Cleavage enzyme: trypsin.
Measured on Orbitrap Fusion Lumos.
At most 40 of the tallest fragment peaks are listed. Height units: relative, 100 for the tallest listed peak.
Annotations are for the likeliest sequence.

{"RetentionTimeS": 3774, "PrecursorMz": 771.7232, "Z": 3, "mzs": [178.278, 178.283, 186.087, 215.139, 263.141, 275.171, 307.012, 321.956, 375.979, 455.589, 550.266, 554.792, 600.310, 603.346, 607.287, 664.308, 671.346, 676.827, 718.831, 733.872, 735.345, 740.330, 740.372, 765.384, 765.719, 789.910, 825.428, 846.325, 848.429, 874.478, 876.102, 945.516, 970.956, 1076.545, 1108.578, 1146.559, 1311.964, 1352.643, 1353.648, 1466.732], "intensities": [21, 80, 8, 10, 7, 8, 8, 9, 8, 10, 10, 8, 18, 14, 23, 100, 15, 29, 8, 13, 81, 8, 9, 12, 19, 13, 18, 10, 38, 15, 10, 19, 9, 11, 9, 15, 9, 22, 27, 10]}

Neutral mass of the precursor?
Taking the proton mass 1.00728 off the m/z and then multiplying by 3 gives 2312.148 Da.

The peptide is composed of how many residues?
23 residues in total.

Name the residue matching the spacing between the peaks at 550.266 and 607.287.
Here the gap is 57.021, a match for glycine (G) with its residue mass of 57.021.

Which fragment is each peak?
186.09 = internal AGG, 275.17 = y3+, 550.27 = y6+, 554.79 = b10++, 600.31 = y8-CH4SO+, 607.29 = y7+, 664.31 = y8+, 671.35 = y9-CH4SO+, 676.83 = b12++, 735.35 = y9+, 765.72 = precursor-H2O+++, 789.91 = b14++, 825.43 = b15++, 848.43 = y10+, 874.48 = b8+, 945.52 = b9+, 1076.55 = y12+, 1108.58 = b10+, 1352.64 = b12+, 1353.65 = b12+ M+1

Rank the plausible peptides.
{"GFIRAETVAYEDLLAGGGM[Oxidation]AGAK": "99%"}

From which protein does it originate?
Ribosome-binding ATPase YchF (ychF, P37518), residues 318 to 340.

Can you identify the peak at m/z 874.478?
The ion b8+ accounts for m/z 874.478: the first 8 residues (GFIRAETV), charge 1+.

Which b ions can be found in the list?
b8, b9, b10, b12, b14 and b15.